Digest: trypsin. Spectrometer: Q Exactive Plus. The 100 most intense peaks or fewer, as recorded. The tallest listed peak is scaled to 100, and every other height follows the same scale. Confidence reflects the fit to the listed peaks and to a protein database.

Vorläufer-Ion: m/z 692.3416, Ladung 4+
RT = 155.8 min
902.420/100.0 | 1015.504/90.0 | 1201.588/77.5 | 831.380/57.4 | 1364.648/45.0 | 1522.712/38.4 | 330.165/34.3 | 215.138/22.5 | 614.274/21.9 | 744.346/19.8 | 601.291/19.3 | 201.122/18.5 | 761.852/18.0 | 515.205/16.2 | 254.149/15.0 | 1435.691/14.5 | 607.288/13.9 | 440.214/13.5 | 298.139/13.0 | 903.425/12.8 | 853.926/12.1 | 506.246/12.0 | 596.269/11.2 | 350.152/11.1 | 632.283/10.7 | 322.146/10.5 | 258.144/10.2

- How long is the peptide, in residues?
  Number of residues: 25.

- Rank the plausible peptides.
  {"STQDTVVTLDALSAYWIASHTTEEK": 0.99}

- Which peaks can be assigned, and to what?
  y8	902.420
y9	1015.504
y10	1201.588
y7	831.380
y11	1364.648
y13	1522.712
internal TLD	330.165
internal TL	215.138
b6-H2O	614.274
y6	744.346
y10++	601.291
internal TV	201.122
y13++	761.852
b5-H2O	515.205
y12	1435.691
y5	607.288
y8 isotope	903.425
y15++	853.926
y4	506.246
internal YW	350.152
b6	632.283
y2-H2O	258.144

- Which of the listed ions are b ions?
  b6.

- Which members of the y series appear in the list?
  y4, y5, y6, y7, y8, y9, y10, y11, y12, y13 and y15.

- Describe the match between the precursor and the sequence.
  The computed m/z is 692.3422; the error is therefore -0.8 ppm.

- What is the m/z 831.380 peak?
  At m/z 831.380: y7, corresponding to the last 7 residues (SHTTEEK), charge 1+.